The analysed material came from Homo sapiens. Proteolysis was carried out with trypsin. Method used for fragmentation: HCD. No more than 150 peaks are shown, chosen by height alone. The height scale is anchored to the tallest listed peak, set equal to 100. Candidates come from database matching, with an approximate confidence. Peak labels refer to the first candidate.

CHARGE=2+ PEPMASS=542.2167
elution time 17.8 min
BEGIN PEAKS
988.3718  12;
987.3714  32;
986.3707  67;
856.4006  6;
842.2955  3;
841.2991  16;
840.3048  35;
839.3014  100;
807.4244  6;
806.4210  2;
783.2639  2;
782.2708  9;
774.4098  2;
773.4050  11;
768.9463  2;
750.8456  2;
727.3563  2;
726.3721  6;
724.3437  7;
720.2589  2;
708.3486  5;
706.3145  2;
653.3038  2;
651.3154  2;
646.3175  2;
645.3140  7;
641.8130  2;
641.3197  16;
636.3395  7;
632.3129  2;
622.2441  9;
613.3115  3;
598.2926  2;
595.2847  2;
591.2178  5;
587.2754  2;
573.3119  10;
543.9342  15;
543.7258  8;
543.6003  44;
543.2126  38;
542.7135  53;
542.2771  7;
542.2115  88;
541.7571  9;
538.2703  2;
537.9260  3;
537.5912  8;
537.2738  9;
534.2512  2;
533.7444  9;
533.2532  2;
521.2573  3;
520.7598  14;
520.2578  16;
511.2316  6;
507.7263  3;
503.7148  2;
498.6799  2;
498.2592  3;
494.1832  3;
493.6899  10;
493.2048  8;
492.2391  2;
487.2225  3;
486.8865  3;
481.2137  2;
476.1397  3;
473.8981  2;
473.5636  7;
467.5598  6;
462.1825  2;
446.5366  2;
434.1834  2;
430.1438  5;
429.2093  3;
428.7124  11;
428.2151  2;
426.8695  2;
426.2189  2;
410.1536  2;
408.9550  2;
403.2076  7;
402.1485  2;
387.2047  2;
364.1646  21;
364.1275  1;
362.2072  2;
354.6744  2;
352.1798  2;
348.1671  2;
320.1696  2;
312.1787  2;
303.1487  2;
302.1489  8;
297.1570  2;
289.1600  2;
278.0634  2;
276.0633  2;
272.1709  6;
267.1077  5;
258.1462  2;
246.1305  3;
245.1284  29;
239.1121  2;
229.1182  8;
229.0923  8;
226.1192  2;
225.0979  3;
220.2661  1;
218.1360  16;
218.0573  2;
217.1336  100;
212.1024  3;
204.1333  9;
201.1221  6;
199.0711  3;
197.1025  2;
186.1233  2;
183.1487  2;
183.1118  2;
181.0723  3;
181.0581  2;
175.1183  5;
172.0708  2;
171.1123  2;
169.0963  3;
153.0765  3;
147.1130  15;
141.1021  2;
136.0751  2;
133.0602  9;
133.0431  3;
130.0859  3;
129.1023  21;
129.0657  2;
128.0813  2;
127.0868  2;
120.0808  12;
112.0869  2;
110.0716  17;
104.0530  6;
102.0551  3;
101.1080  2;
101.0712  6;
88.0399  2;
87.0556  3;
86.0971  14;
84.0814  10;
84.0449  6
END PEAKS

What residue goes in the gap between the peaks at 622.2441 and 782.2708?
Observed difference: 160.0267. Matching residue: cysteine (C) with carbamidomethylation. Residue mass: 160.0306.

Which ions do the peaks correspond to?
217.1336: a2
839.3014: y7
542.2115: p(2+)
986.3707: y8
542.7135: p(2+) M+1
543.2126: p(2+) M+2
840.3048: y7 M+1
987.3714: y8 M+1
245.1284: b2
364.1646: y3
129.1023: y1-H2O
218.1360: a2 M+1
147.1130: y1
988.3718: y8 M+2
120.0808: Imm-F
84.0814: Imm-K-NH3
493.6899: y8(2+)
204.1333: y2
622.2441: y5
782.2708: y6
493.2048: y4
302.1489: b3
84.0449: Imm-E-H2O
591.2178: b5
130.0859: y1-NH3
102.0551: Imm-E
246.1305: b2 M+1
133.0431: Imm-C(cam)
476.1397: int. GC[+57.0215]EE
462.1825: b4
720.2589: b6
101.1080: Imm-K
218.0573: int. GC[+57.0215]
434.1834: a4
186.1233: y2-H2O

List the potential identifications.
PFGC[+57.0215]EEC[+57.0215]GK
How sure: very high

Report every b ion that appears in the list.
b2, b3, b4, b5 and b6.

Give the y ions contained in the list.
y1, y2, y3, y4, y5, y6, y7 and y8.

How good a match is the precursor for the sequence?
The m/z calculates to 542.2153, so the error is +2.5 ppm.

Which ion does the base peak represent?
That's a2 at m/z 217.1336, in other words the first 2 residues (PF), charge 1+, minus CO.